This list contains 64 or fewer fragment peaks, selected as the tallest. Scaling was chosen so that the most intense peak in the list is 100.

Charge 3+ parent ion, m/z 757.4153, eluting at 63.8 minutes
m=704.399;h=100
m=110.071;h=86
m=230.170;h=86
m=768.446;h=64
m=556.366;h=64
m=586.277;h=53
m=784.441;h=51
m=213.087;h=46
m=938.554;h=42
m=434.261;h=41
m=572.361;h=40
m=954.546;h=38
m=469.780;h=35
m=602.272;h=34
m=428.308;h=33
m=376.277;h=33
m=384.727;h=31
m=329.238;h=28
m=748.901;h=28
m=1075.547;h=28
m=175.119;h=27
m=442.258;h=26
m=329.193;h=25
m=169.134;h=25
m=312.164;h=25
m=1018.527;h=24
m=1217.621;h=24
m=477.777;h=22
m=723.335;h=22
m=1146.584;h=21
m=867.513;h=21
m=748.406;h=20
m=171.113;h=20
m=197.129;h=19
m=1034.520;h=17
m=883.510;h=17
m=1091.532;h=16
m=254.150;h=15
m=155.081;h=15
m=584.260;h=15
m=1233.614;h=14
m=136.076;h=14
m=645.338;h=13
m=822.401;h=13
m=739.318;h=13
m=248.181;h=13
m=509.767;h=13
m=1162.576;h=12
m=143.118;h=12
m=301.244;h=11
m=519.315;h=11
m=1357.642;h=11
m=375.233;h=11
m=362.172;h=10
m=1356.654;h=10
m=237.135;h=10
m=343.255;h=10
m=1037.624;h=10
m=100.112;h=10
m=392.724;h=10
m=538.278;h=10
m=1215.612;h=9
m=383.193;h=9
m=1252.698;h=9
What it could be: unassigned
Measured neutral mass: 2269.224 Da

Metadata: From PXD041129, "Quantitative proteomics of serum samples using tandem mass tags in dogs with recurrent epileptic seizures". The sample under study is from Canis lupus. Sample details: material: serum. The peptides come from proteins digested with trypsin. Data were collected on Q Exactive.